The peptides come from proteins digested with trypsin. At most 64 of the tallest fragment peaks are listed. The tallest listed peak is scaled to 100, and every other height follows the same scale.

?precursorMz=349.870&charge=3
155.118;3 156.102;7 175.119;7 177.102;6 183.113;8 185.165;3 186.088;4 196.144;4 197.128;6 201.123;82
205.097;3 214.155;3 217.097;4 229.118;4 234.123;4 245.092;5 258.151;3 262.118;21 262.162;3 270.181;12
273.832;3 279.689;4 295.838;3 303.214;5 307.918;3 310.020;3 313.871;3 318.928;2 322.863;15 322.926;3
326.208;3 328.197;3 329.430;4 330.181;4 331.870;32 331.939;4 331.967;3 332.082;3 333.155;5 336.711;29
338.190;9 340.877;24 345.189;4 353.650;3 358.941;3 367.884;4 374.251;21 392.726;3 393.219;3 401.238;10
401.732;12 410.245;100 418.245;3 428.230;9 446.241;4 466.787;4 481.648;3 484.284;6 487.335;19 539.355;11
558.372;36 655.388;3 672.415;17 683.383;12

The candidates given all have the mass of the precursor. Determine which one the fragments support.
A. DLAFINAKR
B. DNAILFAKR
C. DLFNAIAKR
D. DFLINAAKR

Answer: C (DLFNAIAKR).

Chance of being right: 99%
Annotated peaks:
y1 175.119
y2 303.214
y3 374.251
y4 487.335
y5 558.372
y5++ 279.689
y6 672.415
y6++ 336.711
y7++ 410.245
y7+++ 273.832
y8++ 466.787
b2 229.118
y6-NH3 655.388
y6-NH3++ 328.197
y7-NH3++ 401.732
a2 201.123
internal NA 186.088
internal FN-CO 234.123
internal FN 262.118
internal FNA 333.155
internal LFNA 446.241